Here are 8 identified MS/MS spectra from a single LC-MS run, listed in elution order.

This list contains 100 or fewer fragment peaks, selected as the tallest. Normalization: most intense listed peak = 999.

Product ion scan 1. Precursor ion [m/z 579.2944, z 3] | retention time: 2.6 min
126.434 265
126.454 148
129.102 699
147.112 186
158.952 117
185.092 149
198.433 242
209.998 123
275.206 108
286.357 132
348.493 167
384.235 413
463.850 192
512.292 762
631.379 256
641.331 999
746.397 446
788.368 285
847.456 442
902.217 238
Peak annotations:
ion	m/z
b5	641.33
b4	512.29
y1-H2O	129.10
y6	746.40
y7	847.46
b3	384.24
b6	788.37
y5	631.38
y1	147.11
y2	275.21
Top candidate: RVQQEM[+15.9949]TTDELNKK
Confidence: almost certain, 99%
Runners-up: none close
PTMs: oxidation on M6 | Backbone bonds with an ion: 9 of 13 | Measured neutral mass: 1734.861 Da

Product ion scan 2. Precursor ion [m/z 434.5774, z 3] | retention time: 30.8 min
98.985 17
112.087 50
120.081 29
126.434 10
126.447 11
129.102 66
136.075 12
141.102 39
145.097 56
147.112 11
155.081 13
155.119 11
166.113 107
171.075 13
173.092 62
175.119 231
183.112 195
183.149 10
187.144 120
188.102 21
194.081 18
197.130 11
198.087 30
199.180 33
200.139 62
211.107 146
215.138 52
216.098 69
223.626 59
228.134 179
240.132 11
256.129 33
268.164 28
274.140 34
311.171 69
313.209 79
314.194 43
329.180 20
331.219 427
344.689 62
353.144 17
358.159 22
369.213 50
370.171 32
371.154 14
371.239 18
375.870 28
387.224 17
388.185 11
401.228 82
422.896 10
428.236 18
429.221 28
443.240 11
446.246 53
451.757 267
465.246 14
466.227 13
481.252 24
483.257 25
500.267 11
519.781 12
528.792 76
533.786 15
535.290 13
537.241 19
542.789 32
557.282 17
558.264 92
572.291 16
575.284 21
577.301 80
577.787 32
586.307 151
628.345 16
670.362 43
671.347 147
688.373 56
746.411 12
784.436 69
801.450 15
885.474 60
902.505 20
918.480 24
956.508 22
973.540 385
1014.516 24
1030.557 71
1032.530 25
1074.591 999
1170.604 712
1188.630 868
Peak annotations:
ion	m/z
y9	1074.59
y10	1188.63
y2	331.22
y8	973.54
y7^2+	451.76
y1	175.12
b2	228.13
y10-NH3^2+	586.31
y5-NH3	671.35
b2-NH3	211.11
TL-CO internal	187.14
y2^2+	166.11
y4-NH3	558.26
y6^2+	401.23
y2-H2O	313.21
y9-H2O^2+	528.79
NT internal	216.10
b3-H2O	311.17
y6-NH3	784.44
TA internal	173.09
a2	200.14
y5^2+	344.69
y7-NH3	885.47
y3^2+	223.63
TA-CO internal	145.10
y5	688.37
y3	446.25
TL internal	215.14
imm(R-NH3)	112.09
y2-NH3	314.19
y5-H2O	670.36
TAT internal	274.14
TAT-H2O internal	256.13
NT-H2O internal	198.09
y3-NH3	429.22
b5-H2O	483.26
y8-NH3	956.51
LED internal	358.16
NT-CO internal	188.10
y4	575.28
b3	329.18
y7	902.51
y3-H2O	428.24
TATL internal	387.22
y4-H2O	557.28
y6	801.45
TA-H2O internal	155.08
y7-NH3^2+	443.24
NTAT internal	388.19
TL-H2O internal	197.13
Top candidate: LNTATLLEDRR
Confidence: almost certain, 99%
Runners-up: none close
PTMs: none | Backbone bonds with an ion: 10 of 10 | Measured neutral mass: 1300.710 Da

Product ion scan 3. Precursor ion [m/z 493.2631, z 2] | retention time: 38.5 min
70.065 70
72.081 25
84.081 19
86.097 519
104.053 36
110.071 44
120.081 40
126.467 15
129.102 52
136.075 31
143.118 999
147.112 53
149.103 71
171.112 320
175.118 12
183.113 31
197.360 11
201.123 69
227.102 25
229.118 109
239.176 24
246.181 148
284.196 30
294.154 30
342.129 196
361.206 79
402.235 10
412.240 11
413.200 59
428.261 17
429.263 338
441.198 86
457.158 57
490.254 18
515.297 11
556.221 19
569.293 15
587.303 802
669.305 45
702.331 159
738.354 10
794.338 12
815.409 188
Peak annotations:
ion	m/z
a2	143.12
y5	587.30
imm(L/I)	86.10
b2	171.11
DPE internal	342.13
y7	815.41
y6	702.33
y2	246.18
LD internal	229.12
PEDV internal	441.20
y3	361.21
imm(P)	70.07
LD-CO internal	201.12
DPED internal	457.16
y1	147.11
y1-H2O	129.10
y5^2+	294.15
b3	284.20
imm(V)	72.08
PE internal	227.10
imm(K-NH3)	84.08
y4	490.25
y5-H2O	569.29
Top candidate: GILDPEDVK
Confidence: almost certain, 99%
Runners-up: none close
PTMs: none | Backbone bonds with an ion: 7 of 8 | Measured neutral mass: 984.512 Da

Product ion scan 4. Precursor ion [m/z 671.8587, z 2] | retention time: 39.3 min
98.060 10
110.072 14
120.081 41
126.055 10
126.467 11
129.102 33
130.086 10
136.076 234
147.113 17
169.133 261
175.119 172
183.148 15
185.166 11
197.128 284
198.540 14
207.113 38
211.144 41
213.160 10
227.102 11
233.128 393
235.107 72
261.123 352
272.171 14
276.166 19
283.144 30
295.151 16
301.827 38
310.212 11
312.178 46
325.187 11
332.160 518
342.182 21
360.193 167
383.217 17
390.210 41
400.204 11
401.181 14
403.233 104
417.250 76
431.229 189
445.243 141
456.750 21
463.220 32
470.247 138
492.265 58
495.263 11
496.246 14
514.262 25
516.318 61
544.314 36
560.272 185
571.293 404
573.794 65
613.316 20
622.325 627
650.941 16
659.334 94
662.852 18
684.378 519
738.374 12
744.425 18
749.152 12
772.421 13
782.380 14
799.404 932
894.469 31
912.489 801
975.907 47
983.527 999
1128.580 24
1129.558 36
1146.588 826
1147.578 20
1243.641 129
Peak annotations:
ion	m/z
y9	983.53
y7	799.40
y10	1146.59
y8	912.49
y11^2+	622.33
y6	684.38
PYA internal	332.16
y5	571.29
PY-CO internal	233.13
PY internal	261.12
b2	197.13
a2	169.13
imm(Y)	136.08
b4	431.23
PYALD internal	560.27
y1	175.12
b3	360.19
PYAL internal	445.24
y4	470.25
y11	1243.64
a4	403.23
b6	659.33
YA internal	235.11
y10^2+	573.79
a5	516.32
y9^2+	492.27
y2	312.18
YA-CO internal	207.11
b5	544.31
y10-NH3	1129.56
YALD internal	463.22
y10-H2O	1128.58
b3-H2O	342.18
y8^2+	456.75
y11-H2O^2+	613.32
precursor-H2O^2+	662.85
a7	744.43
y3	383.22
y2-NH3	295.15
y7-NH3	782.38
imm(H)	110.07
b7	772.42
y7^2+	400.20
Top candidate: VPYALDITSAHR
Confidence: almost certain, 99%
Runners-up: none close
PTMs: none | Backbone bonds with an ion: 11 of 11 | Measured neutral mass: 1341.703 Da

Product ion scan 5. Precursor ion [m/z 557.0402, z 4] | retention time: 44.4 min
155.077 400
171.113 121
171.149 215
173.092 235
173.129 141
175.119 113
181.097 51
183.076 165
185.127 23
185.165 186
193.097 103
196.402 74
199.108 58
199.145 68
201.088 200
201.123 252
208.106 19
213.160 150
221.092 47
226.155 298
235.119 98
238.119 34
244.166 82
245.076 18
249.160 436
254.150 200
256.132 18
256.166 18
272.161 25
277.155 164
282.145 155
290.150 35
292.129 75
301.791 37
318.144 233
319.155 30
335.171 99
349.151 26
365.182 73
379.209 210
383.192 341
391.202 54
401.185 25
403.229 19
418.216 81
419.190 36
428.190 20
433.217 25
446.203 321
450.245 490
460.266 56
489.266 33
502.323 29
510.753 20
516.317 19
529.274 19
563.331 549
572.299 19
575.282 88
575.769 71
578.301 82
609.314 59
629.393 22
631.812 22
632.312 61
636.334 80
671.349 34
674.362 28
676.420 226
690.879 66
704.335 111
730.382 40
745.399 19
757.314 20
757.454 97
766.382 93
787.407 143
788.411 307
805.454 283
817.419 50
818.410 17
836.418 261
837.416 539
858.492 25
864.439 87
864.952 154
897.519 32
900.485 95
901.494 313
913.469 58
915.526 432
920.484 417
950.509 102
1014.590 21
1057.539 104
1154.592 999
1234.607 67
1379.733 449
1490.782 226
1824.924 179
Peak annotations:
ion	m/z
y10	1154.59
y5	563.33
y4	450.25
y12	1379.73
y8	920.48
b4-H2O	383.19
PGYQ internal	446.20
PK internal	226.16
y7	805.45
VT internal	201.12
a2	173.09
PGY internal	318.14
y6	676.42
y13-NH3	1490.78
y3	379.21
b2	201.09
y16	1824.92
b2-H2O	183.08
b3-H2O	282.15
VT-CO internal	173.13
AV internal	171.11
y1	175.12
PKPHDE internal	704.34
y9	1057.54
GY-CO internal	193.10
PH internal	235.12
y15^2+	864.44
YQ internal	292.13
TP internal	199.11
PKPH internal	460.27
TP-H2O internal	181.10
GY internal	221.09
TPGY internal	419.19
PGYQPK internal	671.35
GYQ internal	349.15
a3	272.16
y4-NH3	433.22
LA internal	185.13
y7^2+	403.23
y9^2+	529.27
y13-H2O^2+	745.40
DE internal	245.08
Top candidate: EAVTPGYQPKPHDEILAGFR
Confidence: almost certain, 99%
Runners-up: none close
PTMs: none | Backbone bonds with an ion: 13 of 19 | Measured neutral mass: 2224.132 Da

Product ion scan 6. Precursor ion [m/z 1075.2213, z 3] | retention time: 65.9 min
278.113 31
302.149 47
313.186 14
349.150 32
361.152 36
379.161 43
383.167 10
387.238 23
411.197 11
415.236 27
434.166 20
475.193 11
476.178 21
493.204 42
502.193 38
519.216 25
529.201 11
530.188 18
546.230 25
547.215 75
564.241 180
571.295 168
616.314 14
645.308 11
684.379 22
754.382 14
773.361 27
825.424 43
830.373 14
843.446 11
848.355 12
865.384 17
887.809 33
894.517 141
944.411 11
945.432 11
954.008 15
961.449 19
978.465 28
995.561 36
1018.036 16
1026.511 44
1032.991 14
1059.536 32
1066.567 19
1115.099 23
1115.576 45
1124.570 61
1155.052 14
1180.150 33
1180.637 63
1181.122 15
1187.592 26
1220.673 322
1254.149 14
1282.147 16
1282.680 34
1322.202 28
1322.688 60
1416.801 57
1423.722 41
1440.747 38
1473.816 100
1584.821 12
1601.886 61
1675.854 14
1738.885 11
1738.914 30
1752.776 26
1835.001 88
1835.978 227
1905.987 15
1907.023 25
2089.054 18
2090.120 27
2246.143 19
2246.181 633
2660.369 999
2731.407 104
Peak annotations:
ion	m/z
y23	2246.18
y12	1220.67
y18	1835.98
b5	564.24
y5	571.30
y8	894.52
y15	1473.82
b5-NH3	547.22
y16	1601.89
y14	1416.80
PGF internal	302.15
b3	379.16
b4	493.20
b29-H2O^2+	1423.72
b3-H2O	361.15
y9	995.56
YNA internal	349.15
YN internal	278.11
y17	1738.91
y27-NH3^2+	1322.20
b9	978.47
PGFL internal	415.24
y19	1907.02
b5-H2O	546.23
y6	684.38
b4-NH3	476.18
b9-NH3	961.45
b8	865.38
y21^2+	1018.04
y19^2+	954.01
b8-NH3	848.36
PNGAA internal	411.20
b4-H2O	475.19
Top candidate: NTYNAPGFLPNGAAPHQGPVPGATPLLPNQGR
Confidence: almost certain, 98%
Runners-up: none close
PTMs: none | Backbone bonds with an ion: 17 of 31 | Measured neutral mass: 3222.642 Da

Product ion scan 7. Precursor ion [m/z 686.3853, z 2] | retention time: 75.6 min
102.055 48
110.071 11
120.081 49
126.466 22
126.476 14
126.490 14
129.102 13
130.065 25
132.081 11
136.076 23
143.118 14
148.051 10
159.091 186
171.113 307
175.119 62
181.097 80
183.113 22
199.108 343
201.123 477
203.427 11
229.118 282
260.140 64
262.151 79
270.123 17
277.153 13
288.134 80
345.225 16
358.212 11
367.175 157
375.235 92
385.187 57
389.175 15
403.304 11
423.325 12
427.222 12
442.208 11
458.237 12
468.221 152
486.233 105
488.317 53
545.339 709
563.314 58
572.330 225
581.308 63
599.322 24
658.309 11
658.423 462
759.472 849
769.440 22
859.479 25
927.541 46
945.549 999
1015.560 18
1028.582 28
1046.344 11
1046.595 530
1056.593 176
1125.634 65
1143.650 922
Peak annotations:
ion	m/z
y8	945.55
y10	1143.65
y7	759.47
y5	545.34
y9	1046.60
a2	201.12
y6	658.42
PT internal	199.11
LG internal	171.11
b2	229.12
y10^2+	572.33
imm(W)	159.09
PTW-H2O internal	367.18
PTWT internal	486.23
y3	375.24
TW internal	288.13
PT-H2O internal	181.10
y2	262.15
y10-H2O	1125.63
TW-CO internal	260.14
y1	175.12
PTW internal	385.19
y4	488.32
imm(E)	102.06
y8-H2O	927.54
y9-H2O	1028.58
PTWTL internal	599.32
TW-H2O internal	270.12
LG-CO internal	143.12
WTLG internal	458.24
b4	427.22
y3-NH3	358.21
Top candidate: VEPTWTLGLLSR
Confidence: almost certain, 99%
Runners-up: none close
PTMs: none | Backbone bonds with an ion: 10 of 11 | Measured neutral mass: 1370.756 Da

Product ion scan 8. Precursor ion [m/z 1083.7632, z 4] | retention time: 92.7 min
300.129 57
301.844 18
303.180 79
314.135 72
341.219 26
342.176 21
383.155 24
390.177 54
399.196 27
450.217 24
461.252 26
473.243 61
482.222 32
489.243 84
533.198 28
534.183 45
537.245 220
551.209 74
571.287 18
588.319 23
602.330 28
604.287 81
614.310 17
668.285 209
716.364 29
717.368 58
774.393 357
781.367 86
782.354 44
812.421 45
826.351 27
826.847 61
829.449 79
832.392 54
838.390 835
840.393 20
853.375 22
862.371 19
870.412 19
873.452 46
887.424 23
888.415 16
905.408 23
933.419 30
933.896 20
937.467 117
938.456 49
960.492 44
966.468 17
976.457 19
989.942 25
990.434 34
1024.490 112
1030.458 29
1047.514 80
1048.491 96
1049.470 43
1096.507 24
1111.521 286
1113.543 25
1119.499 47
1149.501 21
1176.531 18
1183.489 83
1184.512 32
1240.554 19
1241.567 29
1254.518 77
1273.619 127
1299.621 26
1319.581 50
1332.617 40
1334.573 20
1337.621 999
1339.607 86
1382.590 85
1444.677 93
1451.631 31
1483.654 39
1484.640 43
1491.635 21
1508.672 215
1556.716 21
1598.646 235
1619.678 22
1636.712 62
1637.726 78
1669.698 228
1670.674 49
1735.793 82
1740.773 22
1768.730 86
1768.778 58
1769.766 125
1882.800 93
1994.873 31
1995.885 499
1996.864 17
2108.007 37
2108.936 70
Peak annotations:
ion	m/z
y13	1337.62
y8	838.39
b18	1995.89
y8-CH4SO	774.39
y11	1111.52
b14	1598.65
b15	1669.70
y5	537.25
y15	1508.67
y6	668.29
y24-H2O^2+	1273.62
y9	937.47
y10	1024.49
precursor^3+	1444.68
b17	1882.80
y7	781.37
b12	1382.59
FQNV internal	489.24
b10	1183.49
y17	1735.79
y6-CH4SO	604.29
y3	303.18
y16 isotope	1637.73
b11	1254.52
b5	551.21
PES internal	314.14
y16	1636.71
b15-NH3^2+	826.85
y5-CH4SO	473.24
b16	1768.78
y7-CH4SO	717.37
QGN internal	300.13
FQN internal	390.18
y9-CH4SO	873.45
b5-NH3	534.18
y10-CH4SO	960.49
b13	1483.65
b17-NH3^2+	933.42
b5-H2O	533.20
b15-H2O^2+	826.35
VQGN internal	399.20
NII internal	341.22
b18-NH3^2+	989.94
y4	450.22
b8	905.41
a16	1740.77
QNV internal	342.18
y15-NH3	1491.64
y12	1240.55
y19-NH3^2+	966.47
Top candidate: NGDYTPTRYDAQTDAVNIIFQNVVQGNPESSVGLMSM[+15.9949]AGR
Confidence: almost certain, 98%
Runners-up: none close
PTMs: oxidation on M37 | Backbone bonds with an ion: 25 of 39 | Measured neutral mass: 4331.024 Da

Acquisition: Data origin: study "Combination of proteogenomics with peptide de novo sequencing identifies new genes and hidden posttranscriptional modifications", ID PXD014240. The sample was prepared from Sordaria macrospora. Sample details: strain: R19027 (wild type); genotype: wild type; genome: PRJNA391581; material: mycelium; time: 7 days; medium: BMM liquid medium; method: trypsin digestion, pH 8. Enzyme: trypsin.